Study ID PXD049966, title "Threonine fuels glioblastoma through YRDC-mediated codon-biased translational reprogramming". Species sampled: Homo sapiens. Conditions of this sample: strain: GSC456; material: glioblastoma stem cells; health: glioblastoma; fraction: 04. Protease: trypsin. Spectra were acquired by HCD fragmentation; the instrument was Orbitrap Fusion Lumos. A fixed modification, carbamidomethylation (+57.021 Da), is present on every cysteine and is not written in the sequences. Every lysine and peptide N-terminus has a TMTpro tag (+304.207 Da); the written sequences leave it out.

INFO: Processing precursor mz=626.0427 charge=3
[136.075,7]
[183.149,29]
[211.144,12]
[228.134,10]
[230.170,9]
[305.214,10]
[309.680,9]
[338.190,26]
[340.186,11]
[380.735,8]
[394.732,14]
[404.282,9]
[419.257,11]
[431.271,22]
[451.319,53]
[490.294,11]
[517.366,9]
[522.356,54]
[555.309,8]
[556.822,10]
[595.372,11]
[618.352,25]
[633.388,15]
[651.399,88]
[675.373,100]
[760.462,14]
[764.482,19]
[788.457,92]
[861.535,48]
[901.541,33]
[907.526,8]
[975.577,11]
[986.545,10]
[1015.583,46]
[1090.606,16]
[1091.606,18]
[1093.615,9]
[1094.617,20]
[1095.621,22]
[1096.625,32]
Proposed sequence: NAQGIINPIEAK (0.99)
PTMs: only the fixed ones | Molecular formula: C71[13C]14H144N18[15N]4O24 | Monoisotopic mass: 1875.1075 Da | Precursor mass error: -0.7 ppm | Explained intensity: 78% | Source protein: Tuftelin-interacting protein 11 (TFIP11, Q9UBB9) | Neutral mass: 1875.106 Da
Peak annotations:
[136.075,7] ?
[183.149,29] internal PI-28
[211.144,12] internal PI
[228.134,10] internal IN
[230.170,9] ?
[305.214,10] tag ion
[309.680,9] ?
[338.190,26] ?
[340.186,11] internal PIE
[380.735,8] ?
[394.732,14] ?
[404.282,9] ?
[419.257,11] b1
[431.271,22] y5^2
[451.319,53] y1
[490.294,11] b2
[517.366,9] ?
[522.356,54] y2
[555.309,8] ?
[556.822,10] ?
[595.372,11] ?
[618.352,25] b3
[633.388,15] y3-18
[651.399,88] y3
[675.373,100] b4
[760.462,14] a5
[764.482,19] y4
[788.457,92] b5
[861.535,48] y5
[901.541,33] b6
[907.526,8] ?
[975.577,11] y6
[986.545,10] ?
[1015.583,46] b7
[1090.606,16] ?
[1091.606,18] ?
[1093.615,9] ?
[1094.617,20] b8-18
[1095.621,22] b8-18 13C
[1096.625,32] ?